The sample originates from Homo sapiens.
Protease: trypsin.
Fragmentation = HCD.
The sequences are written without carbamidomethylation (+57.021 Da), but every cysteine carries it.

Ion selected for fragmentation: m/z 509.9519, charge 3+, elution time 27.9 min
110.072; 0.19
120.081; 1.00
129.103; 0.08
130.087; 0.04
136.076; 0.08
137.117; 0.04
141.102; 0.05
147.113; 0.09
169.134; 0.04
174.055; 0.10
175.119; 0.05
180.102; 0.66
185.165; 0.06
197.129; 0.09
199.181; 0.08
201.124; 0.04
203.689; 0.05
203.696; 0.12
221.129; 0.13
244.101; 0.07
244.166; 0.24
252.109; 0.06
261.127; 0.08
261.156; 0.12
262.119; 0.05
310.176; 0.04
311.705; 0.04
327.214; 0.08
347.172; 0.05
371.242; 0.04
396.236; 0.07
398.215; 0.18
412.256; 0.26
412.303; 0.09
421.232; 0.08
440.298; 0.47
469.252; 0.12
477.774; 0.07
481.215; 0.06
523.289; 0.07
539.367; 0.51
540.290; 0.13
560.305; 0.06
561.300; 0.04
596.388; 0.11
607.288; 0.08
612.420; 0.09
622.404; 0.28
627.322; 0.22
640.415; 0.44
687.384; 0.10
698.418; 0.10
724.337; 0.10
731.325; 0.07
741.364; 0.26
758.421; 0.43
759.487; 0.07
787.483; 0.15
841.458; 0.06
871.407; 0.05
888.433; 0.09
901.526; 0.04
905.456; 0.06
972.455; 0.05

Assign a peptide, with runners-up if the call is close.
RVALVTFNSAAHNK
Match confidence: firm

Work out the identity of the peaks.
immonium F at 120.081, b5 at 539.367, b4 at 440.298, b6 at 640.415, b6-18 at 622.404, y7 at 741.364, y6 at 627.322, immonium H at 110.072, y3 at 398.215, b7 at 787.483, y5 at 540.290, y2 at 261.156, y4 at 469.252, y7-17 at 724.337, a6 at 612.420, a4 at 412.303, y8 at 888.433, y1 at 147.113, b3 at 327.214, y1-18 at 129.103, a7 at 759.487, HN internal at 252.109, FN internal at 262.119, y9-17 at 972.455, y8-17 at 871.407, y1-17 at 130.087, VT internal at 201.124, b6-18(2+) at 311.705, b8 at 901.526
Probable second peptide in the scan: LM[Oxidation]AFQPAPK/2 at m/z 509.77, with y2 at 244.166, b2 at 261.127, y4 at 412.256, b5 at 607.288, y6 at 687.384, y7 at 758.421, y8 at 905.456